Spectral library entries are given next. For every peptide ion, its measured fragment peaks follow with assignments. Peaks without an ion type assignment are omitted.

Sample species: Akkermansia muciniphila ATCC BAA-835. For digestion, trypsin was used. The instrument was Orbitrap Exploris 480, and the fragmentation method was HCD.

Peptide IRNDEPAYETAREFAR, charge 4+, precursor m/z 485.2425
102.05 151 Imm-E
136.08 227 Imm-Y
141.10 87 int(PA-28)
169.10 78 int(PA)
175.12 125 y1
227.10 72 int(EP)
250.13 80 b4^2
253.17 60 b2-17
270.19 39 b2
314.66 72 b5^2
363.18 138 b6^2
384.24 40 b3
386.18 56 int(RND)
425.73 233 y7^2
437.55 297 y11^3
481.25 72 b4-18
490.25 356 y8^2
499.26 484 b4
515.22 53 int(RNDE)
571.78 999 y9^2
600.31 116 a5
607.30 728 y10^2
628.31 635 b5
647.32 44 y11-17^2
655.83 805 y11^2
796.40 74 b7
833.42 63 y7-17
962.48 43 y8-17
Reliability: near certain